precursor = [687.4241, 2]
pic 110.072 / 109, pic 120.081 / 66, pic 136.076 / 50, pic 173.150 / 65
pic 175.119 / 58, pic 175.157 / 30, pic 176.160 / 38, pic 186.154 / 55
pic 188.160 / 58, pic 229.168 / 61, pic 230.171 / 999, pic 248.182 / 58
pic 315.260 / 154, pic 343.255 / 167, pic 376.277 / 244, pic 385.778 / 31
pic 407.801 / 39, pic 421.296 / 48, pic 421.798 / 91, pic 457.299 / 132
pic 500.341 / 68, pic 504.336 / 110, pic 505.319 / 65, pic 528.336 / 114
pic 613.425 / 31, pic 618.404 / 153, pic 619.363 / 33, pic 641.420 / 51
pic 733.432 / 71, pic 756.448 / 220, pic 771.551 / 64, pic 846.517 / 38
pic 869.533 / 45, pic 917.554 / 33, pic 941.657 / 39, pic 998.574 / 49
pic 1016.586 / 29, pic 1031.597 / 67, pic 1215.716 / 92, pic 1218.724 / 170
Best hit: (+229.16)-LNALDLEK(+229.16) [0.99]
Modified residues: a TMT 6/10/11-plex tag on the N-terminus and a TMT 6/10/11-plex tag on K8; Formula: C56[13C]8H110N12[15N]2O18; Calculated mass: 1372.8332 Da; Precursor error: +0.4 ppm; Cleavages seen: 7 of 7; Protein: Eukaryotic elongation factor 2 kinase (EEF2K, O00418); Protein positions: 509-516; Measured neutral mass: 1372.834 Da; Order not fixed by the main ion series: none
Ions assigned:
376.277: y1
505.319: y2
618.404: y3
733.432: y4
846.517: y5
917.554: y6
1031.597: y7
343.255: b1
457.299: b2
528.336: b3
641.420: b4
756.448: b5
869.533: b6
998.574: b7
315.260: a1
500.341: a3
613.425: a4
230.171: whole tag

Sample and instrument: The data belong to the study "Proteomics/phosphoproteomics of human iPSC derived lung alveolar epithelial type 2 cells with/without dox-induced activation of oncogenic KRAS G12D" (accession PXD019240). Biological source: Homo sapiens. The sample: strain: iPSC line with NKX2-1 GFP and SFTPC tdTomato reporters; material: iPSC-derived alveolar epithelial type 2 cells; genotype: doxycycline-inducible KRAS G12D in AAVS1; extract: whole proteome; tmt mix: doxycycline vs vehicle. Proteolysis: trypsin. The instrument used was Q Exactive HF-X. Peaks come from MaxQuant's processed lists, in which most multiply charged fragments are given as 1+.